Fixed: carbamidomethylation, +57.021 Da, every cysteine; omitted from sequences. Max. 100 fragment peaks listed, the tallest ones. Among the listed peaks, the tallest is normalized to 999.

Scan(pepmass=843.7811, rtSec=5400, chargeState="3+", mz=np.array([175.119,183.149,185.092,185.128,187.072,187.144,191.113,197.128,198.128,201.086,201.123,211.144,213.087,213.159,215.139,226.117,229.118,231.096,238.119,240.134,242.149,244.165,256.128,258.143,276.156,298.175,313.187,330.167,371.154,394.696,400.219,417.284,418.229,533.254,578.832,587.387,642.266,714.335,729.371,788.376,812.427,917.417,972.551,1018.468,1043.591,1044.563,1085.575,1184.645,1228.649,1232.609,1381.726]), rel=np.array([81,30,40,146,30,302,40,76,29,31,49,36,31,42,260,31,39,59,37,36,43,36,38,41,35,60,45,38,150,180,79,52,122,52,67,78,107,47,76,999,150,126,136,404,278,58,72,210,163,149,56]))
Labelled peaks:
- y2+, 276.156
- y4+, 418.229
- y5+, 533.254
- y8+, 788.376
- y8++, 394.696
- y9+, 917.417
- y10+, 1018.468
- y12+, 1232.609
- b2+, 185.128
- b4+, 400.219
- b7+, 729.371
- b10+, 1085.575
- b11+, 1184.645
- y2-H2O+, 258.143
- y3-NH3+, 330.167
- a3+, 244.165
- internal-PS, 185.092
- internal-AD, 187.072
- internal-LT-CO, 187.144
- internal-LT-H2O, 197.128
- internal-AE, 201.086
- internal-DL-CO, 201.123
- internal-TE-H2O, 213.087
- internal-VI, 213.159
- internal-LT, 215.139
- internal-DL, 229.118
- internal-TE, 231.096
- internal-PSA-H2O, 238.119
- internal-QL, 242.149
- internal-PSA, 256.128
- internal-PSAD, 371.154
Interpretation: IASQLTDLKDVITITEPSADAAEK - confident, 99%
Theoretical neutral mass: 2528.3221 Da
Error: -0.3 ppm
Source protein: AMP-dependent synthetase/ligase domain-containing protein (PANT1444_LOCUS4087, A0A7S0E8W3)
Location: 183-206
Neutral mass: 2528.321 Da

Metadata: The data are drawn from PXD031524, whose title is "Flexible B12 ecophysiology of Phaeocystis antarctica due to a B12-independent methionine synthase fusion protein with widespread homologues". Source organism: Phaeocystis antarctica. Protein digestion was performed with trypsin. The experiment used Q Exactive as its mass spectrometer.